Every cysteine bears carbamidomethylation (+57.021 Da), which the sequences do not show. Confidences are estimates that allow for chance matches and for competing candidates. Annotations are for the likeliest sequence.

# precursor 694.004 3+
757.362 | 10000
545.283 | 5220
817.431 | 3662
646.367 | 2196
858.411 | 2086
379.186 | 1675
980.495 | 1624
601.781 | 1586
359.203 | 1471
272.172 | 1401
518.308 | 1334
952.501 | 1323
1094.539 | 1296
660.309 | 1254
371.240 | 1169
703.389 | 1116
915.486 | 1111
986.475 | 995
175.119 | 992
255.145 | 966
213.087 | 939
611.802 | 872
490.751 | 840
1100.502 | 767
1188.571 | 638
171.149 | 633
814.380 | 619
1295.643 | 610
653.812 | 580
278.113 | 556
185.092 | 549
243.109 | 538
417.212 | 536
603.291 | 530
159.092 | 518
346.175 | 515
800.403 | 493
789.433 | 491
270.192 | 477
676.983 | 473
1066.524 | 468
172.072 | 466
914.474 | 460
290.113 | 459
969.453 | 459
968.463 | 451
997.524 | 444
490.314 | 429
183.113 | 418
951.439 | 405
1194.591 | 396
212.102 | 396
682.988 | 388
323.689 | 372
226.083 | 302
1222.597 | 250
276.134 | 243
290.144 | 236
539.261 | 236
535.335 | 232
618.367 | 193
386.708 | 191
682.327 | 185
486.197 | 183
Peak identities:
y1+ 175.119
y2+ 272.172
y3+ 359.203
y4+ 545.283
y5+ 660.309
y6+ 757.362
y6++ 379.186
y7+ 858.411
y8+ 986.475
b2+ 270.192
b3+ 371.240
b4+ 518.308
b5+ 646.367
b5++ 323.689
b6+ 703.389
b7+ 817.431
b8+ 980.495
b8++ 490.751
b9+ 1094.539
b10+ 1222.597
b10++ 611.802
y2-NH3+ 255.145
y8-H2O+ 968.463
b7-NH3+ 800.403
b9-NH3++ 539.261
b10-NH3++ 603.291
b11-NH3++ 653.812
a4+ 490.314
a7+ 789.433
a8+ 952.501
internal GN 172.072
internal SP 185.092
internal PD 213.087
internal NQ 243.109
internal FQ 276.134
internal NY 278.113
internal PDWS 486.197
Imm-W 159.092
Assignment: RLTFQGNYNQTPDWSPR
ID confidence: 0.99
Mods: none
Chemical formula: C92H134N28O28
Cleavages seen: 15 of 16
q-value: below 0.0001
From protein: Tol-Pal system protein TolB (tolB, Q1D0D0)
Location: 322-338
Species: Myxococcus xanthus
Observed mass: 2078.990 Da

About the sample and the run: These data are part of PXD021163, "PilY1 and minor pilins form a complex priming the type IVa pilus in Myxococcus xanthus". Derived from Myxococcus xanthus DK 1622. Sample conditions: strain: DK1622 derivative. Cleavage enzyme: trypsin. The mass spectrometer was Q Exactive.